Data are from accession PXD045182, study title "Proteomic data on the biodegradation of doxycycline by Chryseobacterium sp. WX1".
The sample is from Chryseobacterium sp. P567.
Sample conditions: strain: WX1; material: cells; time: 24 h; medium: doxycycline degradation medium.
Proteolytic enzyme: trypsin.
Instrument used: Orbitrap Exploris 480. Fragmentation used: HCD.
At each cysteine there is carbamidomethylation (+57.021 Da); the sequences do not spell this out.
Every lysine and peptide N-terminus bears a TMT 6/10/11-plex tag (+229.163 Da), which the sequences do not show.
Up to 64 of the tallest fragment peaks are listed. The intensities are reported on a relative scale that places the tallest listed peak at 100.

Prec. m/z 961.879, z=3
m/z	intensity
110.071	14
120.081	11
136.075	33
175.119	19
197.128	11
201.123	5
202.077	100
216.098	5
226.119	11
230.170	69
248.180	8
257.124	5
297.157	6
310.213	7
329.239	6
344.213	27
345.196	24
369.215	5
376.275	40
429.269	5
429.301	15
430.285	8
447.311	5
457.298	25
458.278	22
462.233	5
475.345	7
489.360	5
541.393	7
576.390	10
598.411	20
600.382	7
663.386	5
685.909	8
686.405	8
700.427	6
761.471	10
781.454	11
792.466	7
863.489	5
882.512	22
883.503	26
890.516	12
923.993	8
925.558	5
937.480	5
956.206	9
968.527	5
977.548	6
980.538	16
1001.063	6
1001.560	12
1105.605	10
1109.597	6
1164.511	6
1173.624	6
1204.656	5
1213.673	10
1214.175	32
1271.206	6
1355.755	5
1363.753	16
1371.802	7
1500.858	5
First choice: NIPLGTVISCVEMKPGQ(deam)GAILAR
Estimated confidence: 85%
Formula: C121[13C]8H221N31[15N]2O36S2; Theoretical neutral mass: 2882.6128 Da; Matched intensity: 35%; Bond coverage: 9 of 22; Precursor neutral mass: 2882.615 Da; Order not fixed by the main ion series: P3-V7, S9-V11, M13-K14, P15-Q17, G18-A22
What each peak is:
175.119: y1 +R
600.382: y6
883.503: y9 +PGQ(deam)
1371.802: y11 +MK
686.405: y11²⁺
1500.858: y12 +E
923.993: y15²⁺ +SCV
980.538: y16²⁺ +I
1214.175: y21²⁺
344.213: b1 +N
457.298: b2 +I
1001.063: b14²⁺
429.301: a2
956.206: p-NH3³⁺
369.215: int. PLGT
230.170: cleaved tag
1001.560: b14²⁺ M+1